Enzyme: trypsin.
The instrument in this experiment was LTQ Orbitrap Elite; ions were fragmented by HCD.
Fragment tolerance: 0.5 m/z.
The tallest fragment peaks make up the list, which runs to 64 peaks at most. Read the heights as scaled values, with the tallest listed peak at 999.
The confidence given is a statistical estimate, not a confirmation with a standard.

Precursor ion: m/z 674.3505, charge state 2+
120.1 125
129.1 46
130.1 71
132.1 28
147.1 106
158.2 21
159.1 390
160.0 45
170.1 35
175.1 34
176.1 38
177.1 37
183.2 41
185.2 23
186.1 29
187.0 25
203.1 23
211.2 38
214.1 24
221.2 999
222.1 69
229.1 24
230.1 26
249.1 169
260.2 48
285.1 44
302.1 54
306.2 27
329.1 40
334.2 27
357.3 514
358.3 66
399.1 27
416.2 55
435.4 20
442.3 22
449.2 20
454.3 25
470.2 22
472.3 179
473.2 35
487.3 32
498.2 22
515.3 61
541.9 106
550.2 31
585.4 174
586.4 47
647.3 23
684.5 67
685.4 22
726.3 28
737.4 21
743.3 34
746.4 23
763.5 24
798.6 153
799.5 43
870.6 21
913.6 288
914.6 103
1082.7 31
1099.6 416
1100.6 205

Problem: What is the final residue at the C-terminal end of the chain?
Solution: Lysine, symbol K.

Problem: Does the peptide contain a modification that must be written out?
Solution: No reportable modification.

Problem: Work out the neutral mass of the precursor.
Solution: 1346.686 Da [(m/z − 1.00728) × 2].

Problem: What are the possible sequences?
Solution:
1) TFWDNVIDPLK	near certain

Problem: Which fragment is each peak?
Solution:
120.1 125 F immonium
129.1 46 y1-H2O+
130.1 71 y1-NH3+
132.1 28 n/a
147.1 106 y1+
158.2 21 n/a
159.1 390 W immonium
160.0 45 n/a
170.1 35 n/a
175.1 34 n/a
176.1 38 n/a
177.1 37 n/a
183.2 41 n/a
185.2 23 n/a
186.1 29 n/a
187.0 25 n/a
203.1 23 n/a
211.2 38 n/a
214.1 24 n/a
221.2 999 a2+
222.1 69 n/a
229.1 24 n/a
230.1 26 n/a
249.1 169 b2+
260.2 48 y2+
285.1 44 n/a
302.1 54 n/a
306.2 27 n/a
329.1 40 n/a
334.2 27 n/a
357.3 514 y3+
358.3 66 y3+ 13C
399.1 27 n/a
416.2 55 n/a
435.4 20 n/a
442.3 22 n/a
449.2 20 n/a
454.3 25 y4-H2O+
470.2 22 n/a
472.3 179 y4+
473.2 35 y4+ 13C
487.3 32 n/a
498.2 22 n/a
515.3 61 n/a
541.9 106 n/a
550.2 31 b4+
585.4 174 y5+
586.4 47 y5+ 13C
647.3 23 b5-NH3+
684.5 67 y6+
685.4 22 y6+ 13C
726.3 28 n/a
737.4 21 n/a
743.3 34 n/a
746.4 23 b6-NH3+
763.5 24 b6+
798.6 153 y7+
799.5 43 y7+ 13C
870.6 21 n/a
913.6 288 y8+
914.6 103 y8+ 13C
1082.7 31 n/a
1099.6 416 y9+
1100.6 205 y9+ 13C

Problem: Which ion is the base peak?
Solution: The signal at m/z 221.2 is annotated a2+: the first 2 residues (TF), charge 1+, minus CO.

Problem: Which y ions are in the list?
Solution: y1, y2, y3, y4, y5, y6, y7, y8 and y9.

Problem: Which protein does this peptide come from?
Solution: Signal peptidase I (Ccel_2462, B8I626, Ruminiclostridium cellulolyticum), residues 79 to 89.